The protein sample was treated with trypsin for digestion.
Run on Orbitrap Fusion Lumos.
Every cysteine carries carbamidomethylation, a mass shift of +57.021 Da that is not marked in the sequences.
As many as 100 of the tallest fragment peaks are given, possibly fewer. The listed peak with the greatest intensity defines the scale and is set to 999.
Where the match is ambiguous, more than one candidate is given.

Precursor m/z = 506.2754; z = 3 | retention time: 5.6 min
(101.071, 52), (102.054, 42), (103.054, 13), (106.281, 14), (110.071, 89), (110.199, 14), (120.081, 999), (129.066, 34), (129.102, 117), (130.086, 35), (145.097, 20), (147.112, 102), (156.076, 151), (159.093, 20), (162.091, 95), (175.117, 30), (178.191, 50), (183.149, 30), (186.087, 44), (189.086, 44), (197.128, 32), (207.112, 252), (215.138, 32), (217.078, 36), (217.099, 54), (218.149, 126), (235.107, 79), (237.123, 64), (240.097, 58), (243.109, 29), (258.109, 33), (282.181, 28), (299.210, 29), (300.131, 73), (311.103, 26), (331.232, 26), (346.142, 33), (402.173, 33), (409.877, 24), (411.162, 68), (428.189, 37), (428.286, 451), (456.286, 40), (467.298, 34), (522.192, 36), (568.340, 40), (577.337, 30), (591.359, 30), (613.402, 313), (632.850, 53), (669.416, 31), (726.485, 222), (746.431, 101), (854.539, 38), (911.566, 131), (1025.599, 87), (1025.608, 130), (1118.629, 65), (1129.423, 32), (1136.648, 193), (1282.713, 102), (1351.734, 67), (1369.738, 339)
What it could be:
#1 FSEQNGQLGKPLAK [99%]
Calculated mass: 1515.8045 Da | Precursor error: -0.1 ppm | Matched intensity: 76% | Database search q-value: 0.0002 | Residues whose order the peaks leave open: G9-K10
Fragment annotation: immonium F 120.08, y4 428.29, y13 1369.74, y6 613.40, a2 207.11, y7 726.49, y11-NH3 1136.65, y9 911.57, y10 1025.61, y2 218.15, y1-H2O 129.10, y1 147.11, y12 1282.71, b2 235.11, int(QNG) 300.13, y13-H2O 1351.73, int(EQ-H2O) 240.10, b2-H2O 217.10, y12-H2O++ 632.85, immonium Q 101.07, int(GQ) 186.09, immonium E 102.05, y9++ 456.29, y8 854.54, int(QNGQ) 428.19, y1-NH3 130.09, b3-H2O 346.14, int(EQ) 258.11, y11++ 577.34, int(QN) 243.11, int(PLA) 282.18, y3 331.23